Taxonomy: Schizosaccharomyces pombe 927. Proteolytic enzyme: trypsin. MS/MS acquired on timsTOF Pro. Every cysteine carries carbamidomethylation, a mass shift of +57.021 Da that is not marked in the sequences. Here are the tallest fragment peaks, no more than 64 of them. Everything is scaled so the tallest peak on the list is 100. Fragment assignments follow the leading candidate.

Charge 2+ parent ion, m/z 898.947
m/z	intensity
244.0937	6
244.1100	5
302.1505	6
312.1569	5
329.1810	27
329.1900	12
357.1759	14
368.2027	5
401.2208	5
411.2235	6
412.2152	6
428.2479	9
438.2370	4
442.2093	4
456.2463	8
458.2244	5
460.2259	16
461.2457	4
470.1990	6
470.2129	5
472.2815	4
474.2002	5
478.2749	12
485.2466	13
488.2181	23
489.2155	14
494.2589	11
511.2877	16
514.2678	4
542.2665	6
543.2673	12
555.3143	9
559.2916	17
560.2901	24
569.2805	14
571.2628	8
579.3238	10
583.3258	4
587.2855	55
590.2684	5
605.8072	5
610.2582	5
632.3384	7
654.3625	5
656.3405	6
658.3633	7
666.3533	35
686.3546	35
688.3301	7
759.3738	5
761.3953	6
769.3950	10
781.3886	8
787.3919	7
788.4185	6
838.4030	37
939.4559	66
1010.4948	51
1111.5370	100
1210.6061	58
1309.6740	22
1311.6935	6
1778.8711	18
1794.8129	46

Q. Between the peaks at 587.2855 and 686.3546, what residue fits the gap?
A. Observed difference: 99.0691. Matching residue: valine (V). Residue mass: 99.0684.

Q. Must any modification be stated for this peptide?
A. No, there is none to report.

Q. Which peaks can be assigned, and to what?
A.
y4	478.2749
y5 +T	579.3238
y6 +S	666.3533
y7 +D	781.3886
y8 +G	838.4030
y9 +T	939.4559
y10 +A	1010.4948
y11 +T	1111.5370
y12 +V	1210.6061
y12^2	605.8072
y13 +V	1309.6740
b3 +GEG	244.0937
b4 +L	357.1759
b5 +M	488.2181
b6 +V	587.2855
b7 +V	686.3546
b8 +T	787.3919
y4-17	461.2457
b5-18	470.2129
b6-18	569.2805
b8-18	769.3950
a4	329.1810
a5	460.2259
a6	559.2916
a7	658.3633
internal-GLM	302.1505
internal-GLMV	401.2208

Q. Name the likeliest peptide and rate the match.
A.
1. GEGLMVVTATGDSTFVGR (secure)

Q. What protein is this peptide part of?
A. Plasma membrane ATPase 1 (pma1, P09627), residues 252 to 269.

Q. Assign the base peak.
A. The identity of the m/z 1111.5370 peak is y11: the last 11 residues (TATGDSTFVGR), charge 1+.

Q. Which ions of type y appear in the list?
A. y4, y5, y6, y7, y8, y9, y10, y11, y12 and y13.